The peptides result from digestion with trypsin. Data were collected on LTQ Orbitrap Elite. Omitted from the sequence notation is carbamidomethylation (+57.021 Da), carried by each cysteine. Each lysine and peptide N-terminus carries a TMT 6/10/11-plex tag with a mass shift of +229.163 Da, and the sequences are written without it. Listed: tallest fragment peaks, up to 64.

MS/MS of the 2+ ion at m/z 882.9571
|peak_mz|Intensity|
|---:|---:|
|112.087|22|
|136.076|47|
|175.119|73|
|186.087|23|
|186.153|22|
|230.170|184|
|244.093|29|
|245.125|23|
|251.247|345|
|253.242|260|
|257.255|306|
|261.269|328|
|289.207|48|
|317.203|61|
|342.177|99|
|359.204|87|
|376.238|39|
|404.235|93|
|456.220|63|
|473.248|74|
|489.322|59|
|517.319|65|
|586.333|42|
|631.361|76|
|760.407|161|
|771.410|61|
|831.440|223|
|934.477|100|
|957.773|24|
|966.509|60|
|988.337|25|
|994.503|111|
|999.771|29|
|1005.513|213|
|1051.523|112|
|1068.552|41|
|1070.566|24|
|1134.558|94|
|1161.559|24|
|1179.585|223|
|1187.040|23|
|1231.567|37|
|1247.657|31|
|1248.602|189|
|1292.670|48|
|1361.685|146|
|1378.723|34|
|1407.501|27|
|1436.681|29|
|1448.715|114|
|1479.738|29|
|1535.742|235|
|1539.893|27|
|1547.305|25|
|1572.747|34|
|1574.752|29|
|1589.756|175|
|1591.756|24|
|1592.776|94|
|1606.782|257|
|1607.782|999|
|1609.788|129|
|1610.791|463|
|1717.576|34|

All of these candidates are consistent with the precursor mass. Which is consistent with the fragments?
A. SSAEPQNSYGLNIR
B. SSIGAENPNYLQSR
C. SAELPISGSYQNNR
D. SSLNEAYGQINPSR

D (SSLNEAYGQINPSR).

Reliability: very strong
Peaks accounted for: R-NH3 immonium at 112.087, Y immonium at 136.076, y1 at 175.119, whole tag at 230.170, y2-NH3 at 245.125, a1 at 289.207, b1 at 317.203, y3-NH3 at 342.177, y3 at 359.204, a2 at 376.238, b2 at 404.235, y4-NH3 at 456.220, y4 at 473.248, a3 at 489.322, b3 at 517.319, y5 at 586.333, b4 at 631.361, b5 at 760.407, y7 at 771.410, b6 at 831.440, y8 at 934.477, a7 at 966.509, b7 at 994.503, y9 at 1005.513, b8 at 1051.523, y10 at 1134.558, b9 at 1179.585, y11-NH3 at 1231.567, y11 at 1248.602, b10 at 1292.670, y12 at 1361.685, y13 at 1448.715